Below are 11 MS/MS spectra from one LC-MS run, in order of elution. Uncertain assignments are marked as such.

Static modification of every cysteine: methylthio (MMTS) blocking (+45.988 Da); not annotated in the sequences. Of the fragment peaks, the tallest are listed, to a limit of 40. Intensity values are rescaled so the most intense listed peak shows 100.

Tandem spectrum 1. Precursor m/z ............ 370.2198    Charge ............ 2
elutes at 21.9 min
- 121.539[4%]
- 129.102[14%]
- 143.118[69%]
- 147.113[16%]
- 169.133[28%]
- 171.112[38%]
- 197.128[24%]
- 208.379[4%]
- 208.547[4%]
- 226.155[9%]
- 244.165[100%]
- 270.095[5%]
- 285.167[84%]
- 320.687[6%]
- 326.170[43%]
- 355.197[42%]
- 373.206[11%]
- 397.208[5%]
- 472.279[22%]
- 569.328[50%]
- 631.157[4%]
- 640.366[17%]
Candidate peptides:
1) VAPVEPK 99%
Calculated monoisotopic mass: 738.4276 Da; Precursor mass error: -3.4 ppm; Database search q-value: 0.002; Protein: CRAL-TRIO domain-containing protein (AXG93_725s1210, A0A176WGG7); Observed mass: 738.425 Da
Fragment annotation:
244.165	y2
285.167	y5++
143.118	a2
569.328	y5
326.170	int. PVE
355.197	y3-H2O
171.112	b2
169.133	int. PV-CO
197.128	int. PV
472.279	y4
640.366	y6
147.113	y1
129.102	y1-H2O
373.206	y3
226.155	y2-H2O
320.687	y6++
397.208	int. APVE

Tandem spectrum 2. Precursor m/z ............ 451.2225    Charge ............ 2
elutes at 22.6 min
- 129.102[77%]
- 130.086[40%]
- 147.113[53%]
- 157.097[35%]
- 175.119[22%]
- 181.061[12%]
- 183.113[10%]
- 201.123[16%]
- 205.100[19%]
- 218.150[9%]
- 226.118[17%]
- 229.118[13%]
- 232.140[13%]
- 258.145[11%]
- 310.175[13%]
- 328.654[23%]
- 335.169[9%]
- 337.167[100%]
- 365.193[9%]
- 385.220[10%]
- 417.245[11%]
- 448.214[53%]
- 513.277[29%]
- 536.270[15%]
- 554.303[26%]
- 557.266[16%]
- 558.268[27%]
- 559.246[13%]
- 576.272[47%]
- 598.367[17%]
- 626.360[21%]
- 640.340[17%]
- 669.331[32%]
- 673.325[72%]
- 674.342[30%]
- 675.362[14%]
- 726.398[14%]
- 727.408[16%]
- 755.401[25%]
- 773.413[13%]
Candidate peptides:
1) LDPQSEGR 85%
Calculated monoisotopic mass: 900.4301 Da; Precursor mass error: +0.4 ppm; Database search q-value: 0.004; Observed mass: 900.430 Da
Fragment annotation:
337.167	y6++
673.325	y6
448.214	y4
576.272	y5
328.654	y6-NH3++
175.119	y1
201.123	a2
559.246	y5-NH3
229.118	b2
232.140	y2

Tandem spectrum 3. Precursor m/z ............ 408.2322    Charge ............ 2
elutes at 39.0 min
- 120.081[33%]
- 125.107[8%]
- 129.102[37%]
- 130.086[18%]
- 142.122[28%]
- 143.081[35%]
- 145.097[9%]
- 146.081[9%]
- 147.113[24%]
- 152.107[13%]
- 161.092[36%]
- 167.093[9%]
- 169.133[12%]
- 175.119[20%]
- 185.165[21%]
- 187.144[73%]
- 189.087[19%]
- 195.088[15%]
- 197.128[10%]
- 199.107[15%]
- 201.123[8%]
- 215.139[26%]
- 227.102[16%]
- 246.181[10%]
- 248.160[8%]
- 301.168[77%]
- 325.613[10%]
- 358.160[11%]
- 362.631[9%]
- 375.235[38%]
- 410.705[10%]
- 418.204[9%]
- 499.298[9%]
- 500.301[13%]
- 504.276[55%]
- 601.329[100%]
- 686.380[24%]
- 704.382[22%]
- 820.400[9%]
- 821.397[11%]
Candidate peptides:
1) TIPETVR 55%
2) LTPELSR 15%
Observed mass: 814.450 Da
Fragment annotation (first sequence):
601.329	y5
301.168	y5++
187.144	a2
504.276	y4
375.235	y3
215.139	b2
175.119	y1
227.102	int. PE
199.107	int. PE-CO
197.128	b2-H2O
201.123	int. TV

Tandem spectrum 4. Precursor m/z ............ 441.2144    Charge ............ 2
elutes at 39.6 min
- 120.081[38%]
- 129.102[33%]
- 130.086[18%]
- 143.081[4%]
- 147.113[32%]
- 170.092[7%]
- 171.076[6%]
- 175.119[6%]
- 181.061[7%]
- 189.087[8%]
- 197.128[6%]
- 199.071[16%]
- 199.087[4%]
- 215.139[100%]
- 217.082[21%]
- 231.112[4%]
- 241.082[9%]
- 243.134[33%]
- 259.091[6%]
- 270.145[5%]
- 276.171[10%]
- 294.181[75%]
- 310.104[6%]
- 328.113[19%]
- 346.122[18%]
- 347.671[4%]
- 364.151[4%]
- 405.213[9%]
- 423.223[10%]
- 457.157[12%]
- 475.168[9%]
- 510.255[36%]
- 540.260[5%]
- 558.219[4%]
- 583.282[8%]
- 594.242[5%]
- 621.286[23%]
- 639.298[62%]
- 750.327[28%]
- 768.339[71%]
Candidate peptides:
1) LEESEFK 99%
Calculated monoisotopic mass: 880.4178 Da; Precursor mass error: -4.0 ppm; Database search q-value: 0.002; Observed mass: 880.414 Da
Fragment annotation:
215.139	a2
294.181	y2
768.339	y6
639.298	y5
120.081	immonium F
510.255	y4
129.102	y1-H2O
243.134	b2
147.113	y1
750.327	y6-H2O
621.286	y5-H2O
217.082	int. ES
328.113	int. EES-H2O
346.122	int. EES
130.086	y1-NH3
199.071	int. ES-H2O
276.171	y2-H2O
423.223	y3
405.213	y3-H2O
241.082	int. EE-H2O
475.168	int. EESE
189.087	int. ES-CO
259.091	int. EE
364.151	int. SEF

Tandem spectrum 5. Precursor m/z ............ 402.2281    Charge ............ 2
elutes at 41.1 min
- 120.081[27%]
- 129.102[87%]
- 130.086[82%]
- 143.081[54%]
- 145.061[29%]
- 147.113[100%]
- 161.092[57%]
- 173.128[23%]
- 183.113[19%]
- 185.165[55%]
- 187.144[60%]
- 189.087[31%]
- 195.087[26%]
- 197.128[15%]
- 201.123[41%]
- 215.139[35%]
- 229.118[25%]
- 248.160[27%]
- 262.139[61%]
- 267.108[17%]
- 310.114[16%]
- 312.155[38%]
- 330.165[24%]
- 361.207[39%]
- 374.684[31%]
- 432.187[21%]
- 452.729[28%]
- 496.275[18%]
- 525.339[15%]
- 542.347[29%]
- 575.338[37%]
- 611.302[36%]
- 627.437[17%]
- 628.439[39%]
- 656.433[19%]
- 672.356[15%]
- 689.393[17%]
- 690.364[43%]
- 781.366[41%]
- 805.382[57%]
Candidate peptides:
1) LDTLVDK 95%
Calculated monoisotopic mass: 802.4436 Da; Precursor mass error: -2.5 ppm; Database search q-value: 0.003; Observed mass: 802.442 Da
Fragment annotation:
147.113	y1
129.102	y1-H2O
130.086	y1-NH3
262.139	y2
690.364	y6
201.123	a2
361.207	y3
312.155	b3-H2O
575.338	y5
229.118	b2
330.165	b3
672.356	y6-H2O

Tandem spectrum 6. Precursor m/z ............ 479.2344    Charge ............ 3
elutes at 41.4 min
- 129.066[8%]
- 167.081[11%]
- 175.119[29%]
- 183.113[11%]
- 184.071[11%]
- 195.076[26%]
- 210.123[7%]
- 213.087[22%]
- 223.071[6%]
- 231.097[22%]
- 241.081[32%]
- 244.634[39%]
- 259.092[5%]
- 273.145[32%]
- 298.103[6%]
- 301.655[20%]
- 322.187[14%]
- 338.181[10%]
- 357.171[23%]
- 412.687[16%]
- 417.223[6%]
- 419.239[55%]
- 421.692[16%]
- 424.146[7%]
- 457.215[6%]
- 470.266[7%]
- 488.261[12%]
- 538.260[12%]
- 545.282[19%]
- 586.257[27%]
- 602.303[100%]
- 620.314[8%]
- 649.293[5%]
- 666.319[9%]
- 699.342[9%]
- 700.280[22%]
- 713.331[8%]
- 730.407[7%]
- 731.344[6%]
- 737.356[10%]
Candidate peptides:
1) DRGQELAQAEYR 99%
Calculated monoisotopic mass: 1434.6852 Da; Precursor mass error: -2.6 ppm; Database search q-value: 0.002; Observed mass: 1434.681 Da
Fragment annotation:
175.119	y1
586.257	b5
538.260	y4
338.181	y2
737.356	y6
666.319	y5
699.342	b6
457.215	b4
649.293	y5-NH3

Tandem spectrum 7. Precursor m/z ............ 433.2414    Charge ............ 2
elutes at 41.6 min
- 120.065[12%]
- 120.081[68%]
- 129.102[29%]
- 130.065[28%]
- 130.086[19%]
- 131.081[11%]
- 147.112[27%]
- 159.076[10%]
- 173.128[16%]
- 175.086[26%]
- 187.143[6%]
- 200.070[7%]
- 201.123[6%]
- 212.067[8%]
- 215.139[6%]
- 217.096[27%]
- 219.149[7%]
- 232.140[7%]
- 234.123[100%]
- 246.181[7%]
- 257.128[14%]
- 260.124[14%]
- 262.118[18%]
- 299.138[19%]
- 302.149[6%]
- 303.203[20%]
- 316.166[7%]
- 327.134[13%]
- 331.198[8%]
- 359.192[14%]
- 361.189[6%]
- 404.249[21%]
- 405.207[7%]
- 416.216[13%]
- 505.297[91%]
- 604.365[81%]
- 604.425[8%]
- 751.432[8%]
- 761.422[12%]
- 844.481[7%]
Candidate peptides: unassigned
Observed mass: 864.468 Da

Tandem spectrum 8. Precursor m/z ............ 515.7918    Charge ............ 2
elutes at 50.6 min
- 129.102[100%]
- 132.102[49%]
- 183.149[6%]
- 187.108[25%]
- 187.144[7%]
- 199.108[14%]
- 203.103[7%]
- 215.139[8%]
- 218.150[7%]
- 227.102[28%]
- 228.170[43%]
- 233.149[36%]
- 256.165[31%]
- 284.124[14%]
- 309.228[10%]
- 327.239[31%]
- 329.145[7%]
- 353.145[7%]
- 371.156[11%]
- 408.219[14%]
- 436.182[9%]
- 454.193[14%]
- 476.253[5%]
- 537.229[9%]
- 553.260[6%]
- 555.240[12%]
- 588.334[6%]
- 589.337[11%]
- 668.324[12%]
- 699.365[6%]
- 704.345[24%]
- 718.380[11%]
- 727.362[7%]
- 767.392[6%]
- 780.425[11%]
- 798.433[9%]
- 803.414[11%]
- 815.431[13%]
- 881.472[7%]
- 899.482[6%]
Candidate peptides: none found
Observed mass: 1029.569 Da

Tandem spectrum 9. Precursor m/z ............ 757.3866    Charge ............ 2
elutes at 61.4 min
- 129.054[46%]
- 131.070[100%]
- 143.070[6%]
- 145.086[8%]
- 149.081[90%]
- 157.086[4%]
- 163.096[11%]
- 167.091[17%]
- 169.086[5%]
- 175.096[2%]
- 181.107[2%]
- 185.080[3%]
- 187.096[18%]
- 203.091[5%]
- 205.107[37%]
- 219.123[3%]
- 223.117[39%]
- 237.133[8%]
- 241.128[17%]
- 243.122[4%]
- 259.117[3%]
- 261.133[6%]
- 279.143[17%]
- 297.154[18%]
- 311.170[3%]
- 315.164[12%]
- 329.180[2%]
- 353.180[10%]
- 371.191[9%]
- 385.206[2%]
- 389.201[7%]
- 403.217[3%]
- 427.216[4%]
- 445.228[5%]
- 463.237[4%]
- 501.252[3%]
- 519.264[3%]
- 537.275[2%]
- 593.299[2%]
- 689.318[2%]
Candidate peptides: no confident match
Observed mass: 1512.759 Da

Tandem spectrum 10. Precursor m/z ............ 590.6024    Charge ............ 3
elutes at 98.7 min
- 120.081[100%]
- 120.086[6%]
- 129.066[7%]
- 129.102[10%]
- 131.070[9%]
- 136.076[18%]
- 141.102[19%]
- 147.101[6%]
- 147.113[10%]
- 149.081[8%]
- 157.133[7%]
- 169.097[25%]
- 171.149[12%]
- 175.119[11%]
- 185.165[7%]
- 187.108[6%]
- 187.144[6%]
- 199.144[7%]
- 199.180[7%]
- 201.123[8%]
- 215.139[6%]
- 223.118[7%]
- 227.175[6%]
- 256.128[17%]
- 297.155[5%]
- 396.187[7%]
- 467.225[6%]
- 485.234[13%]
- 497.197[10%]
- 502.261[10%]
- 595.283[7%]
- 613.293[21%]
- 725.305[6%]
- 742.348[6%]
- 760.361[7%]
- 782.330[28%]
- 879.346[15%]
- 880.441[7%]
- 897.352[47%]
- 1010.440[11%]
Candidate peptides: no confident match
Observed mass: 1768.785 Da

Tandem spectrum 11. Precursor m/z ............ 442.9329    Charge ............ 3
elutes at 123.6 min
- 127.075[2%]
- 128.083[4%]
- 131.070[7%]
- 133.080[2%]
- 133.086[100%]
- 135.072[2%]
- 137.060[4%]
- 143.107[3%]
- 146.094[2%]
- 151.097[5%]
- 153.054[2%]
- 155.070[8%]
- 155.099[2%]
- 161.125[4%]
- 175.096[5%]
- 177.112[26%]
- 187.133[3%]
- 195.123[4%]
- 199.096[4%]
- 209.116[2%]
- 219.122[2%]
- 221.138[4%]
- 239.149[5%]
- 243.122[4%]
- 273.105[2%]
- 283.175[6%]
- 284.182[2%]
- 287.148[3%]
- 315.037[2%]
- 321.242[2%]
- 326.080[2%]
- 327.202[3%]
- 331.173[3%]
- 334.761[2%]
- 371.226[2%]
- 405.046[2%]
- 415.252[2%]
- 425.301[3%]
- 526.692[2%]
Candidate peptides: no peptide assigned
Observed mass: 1325.777 Da

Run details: Origin (species): Marchantia polymorpha. The proteins underwent trypsin digestion. The spectra come from Orbitrap Exploris 480, and fragmentation was by HCD.